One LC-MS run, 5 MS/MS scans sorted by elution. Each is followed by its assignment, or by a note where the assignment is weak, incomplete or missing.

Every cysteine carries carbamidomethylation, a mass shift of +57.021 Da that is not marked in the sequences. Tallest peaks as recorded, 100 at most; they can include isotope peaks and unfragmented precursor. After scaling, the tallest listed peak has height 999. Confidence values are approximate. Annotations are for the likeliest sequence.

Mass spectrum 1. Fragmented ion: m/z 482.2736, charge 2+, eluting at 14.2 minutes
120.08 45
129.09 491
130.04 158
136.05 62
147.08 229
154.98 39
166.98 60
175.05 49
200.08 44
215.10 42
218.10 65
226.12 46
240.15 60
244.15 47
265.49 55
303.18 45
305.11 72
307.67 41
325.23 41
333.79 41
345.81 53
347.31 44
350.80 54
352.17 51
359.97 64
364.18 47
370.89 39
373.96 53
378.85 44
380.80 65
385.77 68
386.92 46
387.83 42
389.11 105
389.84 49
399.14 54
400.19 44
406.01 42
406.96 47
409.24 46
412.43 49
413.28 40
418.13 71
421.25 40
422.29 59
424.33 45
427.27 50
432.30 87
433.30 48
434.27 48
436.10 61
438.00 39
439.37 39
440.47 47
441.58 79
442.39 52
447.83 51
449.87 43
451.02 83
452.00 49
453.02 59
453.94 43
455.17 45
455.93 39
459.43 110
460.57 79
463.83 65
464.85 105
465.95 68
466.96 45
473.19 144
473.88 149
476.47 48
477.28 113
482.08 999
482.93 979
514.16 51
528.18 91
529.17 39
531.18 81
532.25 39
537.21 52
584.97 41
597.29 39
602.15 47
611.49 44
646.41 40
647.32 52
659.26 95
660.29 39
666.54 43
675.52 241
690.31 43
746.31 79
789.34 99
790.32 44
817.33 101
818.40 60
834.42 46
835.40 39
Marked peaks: none
Peptide call: unassigned

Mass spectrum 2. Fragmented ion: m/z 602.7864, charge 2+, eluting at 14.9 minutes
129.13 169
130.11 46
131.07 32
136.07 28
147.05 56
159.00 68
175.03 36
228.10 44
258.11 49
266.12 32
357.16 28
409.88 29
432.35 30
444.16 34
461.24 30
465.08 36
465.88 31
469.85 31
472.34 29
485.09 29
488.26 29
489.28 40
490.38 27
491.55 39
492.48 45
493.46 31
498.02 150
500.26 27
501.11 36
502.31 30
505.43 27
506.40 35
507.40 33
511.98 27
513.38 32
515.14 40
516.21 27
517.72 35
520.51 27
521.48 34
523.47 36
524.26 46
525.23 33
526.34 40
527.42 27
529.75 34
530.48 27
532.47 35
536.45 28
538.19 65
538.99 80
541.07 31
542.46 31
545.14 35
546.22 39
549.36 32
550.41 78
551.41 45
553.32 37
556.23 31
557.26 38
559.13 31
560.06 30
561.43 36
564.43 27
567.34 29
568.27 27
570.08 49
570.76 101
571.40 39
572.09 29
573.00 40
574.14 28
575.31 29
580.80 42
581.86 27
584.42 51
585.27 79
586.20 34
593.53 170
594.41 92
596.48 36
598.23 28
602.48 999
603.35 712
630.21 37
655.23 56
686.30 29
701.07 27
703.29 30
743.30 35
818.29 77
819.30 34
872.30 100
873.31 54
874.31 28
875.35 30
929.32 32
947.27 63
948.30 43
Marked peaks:
- 147.05: y1+ +K
- 461.24: y4+ +ENA
- 598.23: y5+ +H
- 655.23: y6+ +G
- 818.29: y7+ +Y
- 947.27: y8+ +E
- 159.00: b2+ +SA
- 258.11: b3+ +V
- 129.13: y1-H2O+
- 444.16: y4-NH3+
- 929.32: y8-H2O+
- 593.53: p-H2O++
- 136.07: immonium Y
- 819.30: y7+ 13C
- 948.30: y8+ 13C
Peptide call: SAVEYGHENAK
Confidence: likely, 80%
Lower-ranked matches: other [long shot, 20%]

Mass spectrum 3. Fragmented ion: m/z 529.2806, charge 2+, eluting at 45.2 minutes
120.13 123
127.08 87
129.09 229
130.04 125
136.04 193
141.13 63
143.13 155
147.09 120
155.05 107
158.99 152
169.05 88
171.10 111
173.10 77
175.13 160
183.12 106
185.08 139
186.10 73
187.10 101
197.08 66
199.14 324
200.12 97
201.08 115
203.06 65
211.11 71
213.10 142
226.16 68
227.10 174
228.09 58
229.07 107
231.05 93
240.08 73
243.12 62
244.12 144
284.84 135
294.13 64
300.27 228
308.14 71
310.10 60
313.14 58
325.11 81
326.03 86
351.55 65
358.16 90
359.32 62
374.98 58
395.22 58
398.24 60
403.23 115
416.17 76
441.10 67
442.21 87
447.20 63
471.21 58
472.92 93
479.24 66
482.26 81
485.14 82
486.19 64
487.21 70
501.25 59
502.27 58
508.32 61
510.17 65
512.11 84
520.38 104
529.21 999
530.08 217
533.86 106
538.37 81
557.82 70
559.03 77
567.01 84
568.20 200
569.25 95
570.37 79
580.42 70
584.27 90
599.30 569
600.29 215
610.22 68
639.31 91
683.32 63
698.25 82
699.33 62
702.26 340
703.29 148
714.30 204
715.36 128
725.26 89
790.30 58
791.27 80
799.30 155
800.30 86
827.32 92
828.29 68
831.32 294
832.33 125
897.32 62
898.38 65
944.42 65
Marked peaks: none
Peptide call: none found

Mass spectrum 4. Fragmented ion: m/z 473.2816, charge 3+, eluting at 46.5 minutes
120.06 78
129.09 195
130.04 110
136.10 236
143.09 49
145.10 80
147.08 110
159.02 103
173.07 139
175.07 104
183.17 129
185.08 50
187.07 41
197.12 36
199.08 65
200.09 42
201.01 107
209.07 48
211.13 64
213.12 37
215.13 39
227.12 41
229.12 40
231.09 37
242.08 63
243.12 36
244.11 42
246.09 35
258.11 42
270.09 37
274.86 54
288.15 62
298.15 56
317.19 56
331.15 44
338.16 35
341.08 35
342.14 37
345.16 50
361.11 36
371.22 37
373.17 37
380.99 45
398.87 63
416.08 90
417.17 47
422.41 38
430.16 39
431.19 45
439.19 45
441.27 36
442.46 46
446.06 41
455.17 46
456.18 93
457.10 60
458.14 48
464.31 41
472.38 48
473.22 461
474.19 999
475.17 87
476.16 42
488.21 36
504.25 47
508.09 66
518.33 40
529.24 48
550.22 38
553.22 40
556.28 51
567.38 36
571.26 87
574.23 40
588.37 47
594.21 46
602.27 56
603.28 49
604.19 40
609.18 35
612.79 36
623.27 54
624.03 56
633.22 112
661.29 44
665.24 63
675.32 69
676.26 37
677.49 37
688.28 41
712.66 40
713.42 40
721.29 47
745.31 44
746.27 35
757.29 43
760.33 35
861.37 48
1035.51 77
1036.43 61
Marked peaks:
- 147.08: y1+ +K
- 588.37: y5+
- 675.32: y6+ +S
- 861.37: y8+ +SV
- 431.19: y8++
- 1035.51: y10+ +SS
- 518.33: y10++
- 623.27: y12++ +PL
- 173.07: b2+ +AT
- 270.09: b3+ +P
- 129.09: y1-H2O+
- 258.11: y2-NH3+
- 371.22: y3-NH3+
- 571.26: y5-NH3+
- 145.10: a2+
- 242.08: a3+
- 529.24: a6+
- 416.08: y12+++ or b9++
- 676.26: y6+ 13C
- 1036.43: y10+ 13C
Peptide call: ATPLSSSVSLSLKK
Confidence: very likely, 85%
Lower-ranked matches: other [long shot, 15%]
Calculated monoisotopic mass: 1416.8188 Da
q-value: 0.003
Order not fixed by the main ion series: A1-T2, S7-V8, L10-K13

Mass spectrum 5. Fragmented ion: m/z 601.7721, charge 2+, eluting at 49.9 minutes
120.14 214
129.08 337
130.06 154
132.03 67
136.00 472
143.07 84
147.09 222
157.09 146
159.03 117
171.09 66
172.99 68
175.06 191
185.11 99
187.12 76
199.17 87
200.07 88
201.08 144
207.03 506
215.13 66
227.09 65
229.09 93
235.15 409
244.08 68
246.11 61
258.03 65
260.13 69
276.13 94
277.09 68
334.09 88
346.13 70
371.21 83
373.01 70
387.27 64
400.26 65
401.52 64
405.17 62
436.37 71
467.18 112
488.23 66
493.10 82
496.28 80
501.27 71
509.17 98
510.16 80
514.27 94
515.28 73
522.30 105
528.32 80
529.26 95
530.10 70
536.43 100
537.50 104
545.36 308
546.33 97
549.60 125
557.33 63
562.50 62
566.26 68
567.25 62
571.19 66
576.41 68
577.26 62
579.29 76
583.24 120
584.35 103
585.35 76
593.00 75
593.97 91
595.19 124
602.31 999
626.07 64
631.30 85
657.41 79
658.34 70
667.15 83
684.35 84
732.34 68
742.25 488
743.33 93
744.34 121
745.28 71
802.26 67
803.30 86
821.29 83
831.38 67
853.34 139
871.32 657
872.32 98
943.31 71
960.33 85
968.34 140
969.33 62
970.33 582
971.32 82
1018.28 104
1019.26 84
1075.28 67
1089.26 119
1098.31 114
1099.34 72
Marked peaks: none
Peptide call: not identified

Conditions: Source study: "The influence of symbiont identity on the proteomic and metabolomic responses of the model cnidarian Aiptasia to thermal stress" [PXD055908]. The sample was obtained from Exaiptasia diaphana. Host fraction separated from symbionts by centrifugation, freeze-dried; proteins from metabolite-extraction pellet by filter-aided prep (SDC, reduction, alkylation, trypsin), C18 desalting; nanoLC C18 gradient, Orbitrap Fusion Lumos DDA top-20 HCD, ion-trap MS2. Sample conditions: material: host tissue fraction (symbionts removed). Digestion of the proteins employed trypsin. The fragmentation method was HCD, and the measurements were made on Orbitrap Fusion Lumos. Expect fragment mass errors of up to 0.5 m/z.